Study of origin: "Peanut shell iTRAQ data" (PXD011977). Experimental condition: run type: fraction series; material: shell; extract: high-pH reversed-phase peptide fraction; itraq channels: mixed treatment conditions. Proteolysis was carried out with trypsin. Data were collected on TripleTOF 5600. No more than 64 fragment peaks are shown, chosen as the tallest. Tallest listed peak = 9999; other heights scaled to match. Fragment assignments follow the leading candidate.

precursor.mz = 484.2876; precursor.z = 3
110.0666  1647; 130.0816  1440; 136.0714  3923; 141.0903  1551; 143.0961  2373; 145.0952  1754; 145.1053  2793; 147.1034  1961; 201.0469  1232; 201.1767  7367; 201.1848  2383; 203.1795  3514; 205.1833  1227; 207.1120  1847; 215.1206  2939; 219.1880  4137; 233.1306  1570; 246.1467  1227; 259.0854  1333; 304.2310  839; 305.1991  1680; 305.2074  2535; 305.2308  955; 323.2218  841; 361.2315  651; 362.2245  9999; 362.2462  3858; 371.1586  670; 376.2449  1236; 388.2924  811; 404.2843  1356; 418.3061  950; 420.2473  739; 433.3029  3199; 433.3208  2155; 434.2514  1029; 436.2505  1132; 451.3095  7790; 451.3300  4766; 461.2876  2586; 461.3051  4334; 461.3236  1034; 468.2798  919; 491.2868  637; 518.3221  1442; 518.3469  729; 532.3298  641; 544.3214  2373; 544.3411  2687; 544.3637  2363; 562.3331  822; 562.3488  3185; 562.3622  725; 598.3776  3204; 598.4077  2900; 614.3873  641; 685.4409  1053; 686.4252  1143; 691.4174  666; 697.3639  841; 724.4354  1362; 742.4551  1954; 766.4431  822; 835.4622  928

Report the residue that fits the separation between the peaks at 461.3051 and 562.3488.
The distance between the peaks is 101.0437, which fits the residue mass of threonine (T), 101.0477.

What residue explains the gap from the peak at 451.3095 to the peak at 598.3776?
That is a gap of 147.0681, so it matches phenylalanine (F) (residue mass 147.0684).

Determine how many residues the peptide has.
8 residues long.

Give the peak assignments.
y1 451.3095
y2 598.3776
b2 461.3051
b3 562.3488
b5 766.4431
y4-H2O 724.4354
y5-H2O++ 436.2505
b3-H2O 544.3411
b4-H2O 691.4174
b6-H2O 835.4622
a2 433.3029

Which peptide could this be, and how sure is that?
[iTRAQ8plex]-GVTFGSFK[iTRAQ8plex] (confident)

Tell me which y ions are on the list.
y1 and y2.

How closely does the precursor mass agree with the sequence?
The computed m/z is 484.2887; the error is therefore -2.2 ppm.

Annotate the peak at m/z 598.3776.
It is y2 at m/z 598.3776: the last 2 residues (FK), charge 1+.